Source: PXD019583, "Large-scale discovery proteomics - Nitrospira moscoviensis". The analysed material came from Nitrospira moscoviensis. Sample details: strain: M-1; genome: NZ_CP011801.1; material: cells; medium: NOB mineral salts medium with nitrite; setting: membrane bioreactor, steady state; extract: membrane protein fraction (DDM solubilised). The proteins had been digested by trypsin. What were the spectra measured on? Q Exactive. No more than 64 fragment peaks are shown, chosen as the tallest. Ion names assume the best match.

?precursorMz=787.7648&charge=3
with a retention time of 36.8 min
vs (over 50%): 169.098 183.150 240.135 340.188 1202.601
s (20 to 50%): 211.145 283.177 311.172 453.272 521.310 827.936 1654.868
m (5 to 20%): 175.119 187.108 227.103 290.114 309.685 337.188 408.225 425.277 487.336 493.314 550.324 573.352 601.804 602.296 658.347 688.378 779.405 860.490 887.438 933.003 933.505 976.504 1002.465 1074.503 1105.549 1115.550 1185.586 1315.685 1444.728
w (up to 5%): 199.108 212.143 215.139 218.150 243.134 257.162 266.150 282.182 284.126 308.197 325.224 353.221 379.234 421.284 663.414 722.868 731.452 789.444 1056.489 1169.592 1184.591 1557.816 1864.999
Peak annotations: 218.150 [y2] | 487.336 [y4] | 976.504 [y8] | 1105.549 [y9] | 1202.601 [y10] | 601.804 [y10^2] | 1315.685 [y11] | 658.347 [y11^2] | 1444.728 [y12] | 722.868 [y12^2] | 1557.816 [y13] | 779.405 [y13^2] | 1654.868 [y14] | 827.936 [y14^2] | 1864.999 [y16] | 933.003 [y16^2] | 187.108 [b2] | 1184.591 [y10-H2O] | 169.098 [b2-H2O] | 266.150 [b3-H2O] | 337.188 [b4-H2O] | 408.225 [b5-H2O] | 240.135 [internal-PAA] | 282.182 [internal-API] | 284.126 [internal-PEG] | 308.197 [internal-PIP] | 311.172 [internal-PAAA] | 340.188 [internal-PIE] | 353.221 [internal-AAPI] | 379.234 [internal-APIP] | 421.284 [internal-PIPI] | 453.272 [internal-IPIE] | 521.310 [internal-PAAAPI] | 550.324 [internal-PIPIE] | 933.505 [y16^2 isotope] | 1185.586 [y10-H2O isotope]
Match: SVPAAAPIPIELPEGMWDRIAK
Chance of being right: 0.99
Modified residues: none
Calculated mass: 2360.2562 Da
Mass error: +6.9 ppm
Bonds covered: 11 of 21
Protein: DUF2934 domain-containing protein (NITMOv2_3827, A0A0K2GGZ9)
Protein's organism: Nitrospira moscoviensis
Measured neutral mass: 2360.273 Da
Order not fixed by the main ion series: S1-V2, P3-A6, P7-I8, G15-D18, R19-I20, A21-K22